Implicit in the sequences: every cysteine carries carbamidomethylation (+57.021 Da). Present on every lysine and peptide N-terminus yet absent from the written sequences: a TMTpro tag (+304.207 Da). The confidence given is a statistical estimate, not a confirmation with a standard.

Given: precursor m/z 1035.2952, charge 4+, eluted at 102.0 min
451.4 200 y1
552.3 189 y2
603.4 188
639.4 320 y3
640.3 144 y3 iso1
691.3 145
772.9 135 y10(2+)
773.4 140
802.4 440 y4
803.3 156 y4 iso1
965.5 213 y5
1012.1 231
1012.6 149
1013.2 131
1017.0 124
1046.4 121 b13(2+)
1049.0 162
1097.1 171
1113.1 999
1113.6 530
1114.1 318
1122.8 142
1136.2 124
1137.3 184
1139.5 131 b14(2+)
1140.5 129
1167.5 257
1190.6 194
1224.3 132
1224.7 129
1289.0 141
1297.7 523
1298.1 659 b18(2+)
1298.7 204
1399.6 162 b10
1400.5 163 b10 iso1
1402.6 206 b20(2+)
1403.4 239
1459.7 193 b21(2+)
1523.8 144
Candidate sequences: {"WTGDYQDGTAPYKWTGSAPILQQYYSTK": 0.90}
Formula: C173[13C]21H284N38[15N]6O55
Theoretical neutral mass: 4137.1305 Da
Precursor error: +5.1 ppm
Intensity explained: 37%
Observed mass: 4137.152 Da
Termini: one end was not made by the enzyme

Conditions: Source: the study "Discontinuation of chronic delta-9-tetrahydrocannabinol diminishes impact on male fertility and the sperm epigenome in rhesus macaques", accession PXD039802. Sample organism: Macaca mulatta. Sample conditions: run type: fraction series; material: seminal fluid; mixed conditions: pre-THC, moderate THC, heavy THC and post-discontinuation samples plus pooled reference. The digestion used trypsin. The mass spectrometer used for acquisition was Orbitrap Fusion. Fragments were measured at unit resolution, so match them within 0.5 m/z.